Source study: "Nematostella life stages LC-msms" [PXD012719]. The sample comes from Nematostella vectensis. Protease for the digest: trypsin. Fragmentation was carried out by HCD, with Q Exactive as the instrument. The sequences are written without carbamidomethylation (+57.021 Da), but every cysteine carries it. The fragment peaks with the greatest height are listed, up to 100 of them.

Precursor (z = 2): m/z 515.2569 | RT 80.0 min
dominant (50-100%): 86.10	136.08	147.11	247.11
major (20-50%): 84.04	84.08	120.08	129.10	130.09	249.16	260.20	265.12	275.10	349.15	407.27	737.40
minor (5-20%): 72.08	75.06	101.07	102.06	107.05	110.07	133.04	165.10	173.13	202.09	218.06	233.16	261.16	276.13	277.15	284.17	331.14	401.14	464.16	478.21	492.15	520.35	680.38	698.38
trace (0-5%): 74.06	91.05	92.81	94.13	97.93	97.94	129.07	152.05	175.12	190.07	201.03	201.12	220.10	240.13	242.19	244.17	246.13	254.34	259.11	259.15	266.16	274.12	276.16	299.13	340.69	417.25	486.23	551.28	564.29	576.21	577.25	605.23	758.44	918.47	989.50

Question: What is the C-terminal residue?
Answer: The residue is lysine (K).

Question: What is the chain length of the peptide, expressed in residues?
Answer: Residues: 8.

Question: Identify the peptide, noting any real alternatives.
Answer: {"EYGCIFLK": 0.99}

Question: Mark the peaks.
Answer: 147.11 [y1+] | 260.20 [y2+] | 407.27 [y3+] | 520.35 [y4+] | 680.38 [y5+] | 340.69 [y5++] | 737.40 [y6+] | 129.10 [y1-H2O+] | 130.09 [y1-NH3+] | 242.19 [y2-H2O+] | 275.10 [b2-H2O+] | 492.15 [b4-H2O+] | 102.06 [a1+] | 265.12 [a2+] | 190.07 [GC-CO internal] | 218.06 [GC internal] | 233.16 [IF-CO internal] | 246.13 [CI-CO internal] | 261.16 [IF internal] | 274.12 [CI internal] | 331.14 [GCI internal] | 478.21 [GCIF internal] | 84.04 [imm(E-H2O)] | 84.08 [imm(K-NH3)] | 86.10 [imm(L/I)] | 120.08 [imm(F)] | 133.04 [imm(C(cam))] | 136.08 [imm(Y)]

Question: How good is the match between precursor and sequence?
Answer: -0.8 ppm, based on a calculated m/z of 515.2573.

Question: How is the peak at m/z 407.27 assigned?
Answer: That's y3+ at m/z 407.27, in other words the last 3 residues (FLK), charge 1+.